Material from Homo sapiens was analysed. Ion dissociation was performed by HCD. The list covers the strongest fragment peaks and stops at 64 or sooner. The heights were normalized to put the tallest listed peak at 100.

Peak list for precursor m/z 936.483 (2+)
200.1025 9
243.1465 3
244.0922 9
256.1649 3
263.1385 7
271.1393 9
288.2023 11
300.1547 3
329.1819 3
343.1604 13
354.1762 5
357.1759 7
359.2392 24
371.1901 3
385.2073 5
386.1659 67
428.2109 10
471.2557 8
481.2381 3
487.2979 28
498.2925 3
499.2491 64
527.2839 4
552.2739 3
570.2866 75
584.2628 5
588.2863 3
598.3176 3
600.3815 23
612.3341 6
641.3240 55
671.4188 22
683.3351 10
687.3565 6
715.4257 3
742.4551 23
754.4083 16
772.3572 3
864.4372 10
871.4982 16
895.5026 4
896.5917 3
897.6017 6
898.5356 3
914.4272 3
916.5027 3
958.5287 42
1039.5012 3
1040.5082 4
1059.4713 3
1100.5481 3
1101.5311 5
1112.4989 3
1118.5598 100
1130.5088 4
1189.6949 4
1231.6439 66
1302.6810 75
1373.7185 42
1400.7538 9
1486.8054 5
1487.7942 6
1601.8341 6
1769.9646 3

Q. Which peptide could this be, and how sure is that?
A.
1. (+43.01)-VGADLAALC(+57.02)SEAALQAIR: 0.99

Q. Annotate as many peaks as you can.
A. 200.1025 [b2]; 243.1465 [a3]; 244.0922 [int GAD]; 256.1649 [int LAA]; 271.1393 [b3]; 288.2023 [y2]; 300.1547 [int ADL]; 357.1759 [int GADL]; 359.2392 [y3]; 371.1901 [int ADLA]; 385.2073 [int EAAL]; 386.1659 [b4]; 471.2557 [y9-NH3 2+]; 481.2381 [b5-H2O]; 487.2979 [y4]; 499.2491 [b5]; 552.2739 [b6-H2O]; 570.2866 [b6]; 600.3815 [y5]; 641.3240 [b7]; 671.4188 [y6]; 687.3565 [y13 2+]; 742.4551 [y7]; 754.4083 [b8]; 871.4982 [y8]; 958.5287 [y9]; 1100.5481 [y10-H2O]; 1101.5311 [y10-NH3]; 1112.4989 [b11-H2O]; 1118.5598 [y10]; 1130.5088 [b11]; 1231.6439 [y11]; 1302.6810 [y12]; 1373.7185 [y13]; 1486.8054 [y14]; 1601.8341 [y15]

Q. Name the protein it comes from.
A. Transitional endoplasmic reticulum ATPase (VCP, P55072), residues 407 to 424.

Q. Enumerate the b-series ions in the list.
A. b2, b3, b4, b5, b6, b7, b8 and b11.